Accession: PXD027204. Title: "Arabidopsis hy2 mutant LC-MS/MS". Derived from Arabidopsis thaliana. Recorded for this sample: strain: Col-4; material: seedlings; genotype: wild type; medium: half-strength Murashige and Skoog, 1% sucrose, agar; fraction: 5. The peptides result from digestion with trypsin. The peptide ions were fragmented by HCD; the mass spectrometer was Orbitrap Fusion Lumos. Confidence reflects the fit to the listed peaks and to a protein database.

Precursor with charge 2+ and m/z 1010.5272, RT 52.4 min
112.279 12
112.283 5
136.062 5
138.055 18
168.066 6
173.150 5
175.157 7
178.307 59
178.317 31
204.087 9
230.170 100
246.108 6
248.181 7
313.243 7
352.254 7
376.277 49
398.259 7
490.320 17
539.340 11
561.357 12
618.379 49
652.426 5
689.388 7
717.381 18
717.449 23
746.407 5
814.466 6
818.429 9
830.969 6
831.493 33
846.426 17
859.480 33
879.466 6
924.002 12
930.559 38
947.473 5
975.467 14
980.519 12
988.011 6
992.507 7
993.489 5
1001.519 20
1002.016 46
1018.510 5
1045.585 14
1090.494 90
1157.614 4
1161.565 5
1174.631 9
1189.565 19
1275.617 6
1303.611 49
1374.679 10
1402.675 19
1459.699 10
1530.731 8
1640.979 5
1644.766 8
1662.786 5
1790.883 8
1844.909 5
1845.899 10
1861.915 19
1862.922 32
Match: [Acetyl]-MEGK[TMT6plex]EEDVNVGANK[TMT6plex] (prob. 99%)
Modifications: acetylation on the N-terminus, a TMT 6/10/11-plex tag on K4 and a TMT 6/10/11-plex tag on K14 | Formula: C79[13C]8H144N20[15N]2O30S | Monoisotopic mass: 2019.0349 Da | Precursor mass error: +2.5 ppm | From protein: Probable aquaporin PIP1-5 (PIP1-5, Q8LAA6) | Organism: Arabidopsis thaliana | Stretches of unproven order: none
Labelled peaks:
ion	m/z
intact tag	230.17
y1	376.28
y2	490.32
y3	561.36
y4	618.38
a4	689.39
b4	717.38
y5	717.45
y6-NH3	814.47
a5	818.43
y11(2+)	830.97
y6	831.49
b5	846.43
y12(2+)	859.48
y13(2+)	924.00
y7	930.56
a6	947.47
b6	975.47
precursor-H2O(2+)	1001.52
precursor-NH3(2+)	1002.02
y8	1045.59
b7	1090.49
y9-NH3	1157.61
a8	1161.57
y9	1174.63
b8	1189.57
a9	1275.62
b9	1303.61
a10	1374.68
b10	1402.68
b11	1459.70
b12	1530.73
b13	1644.77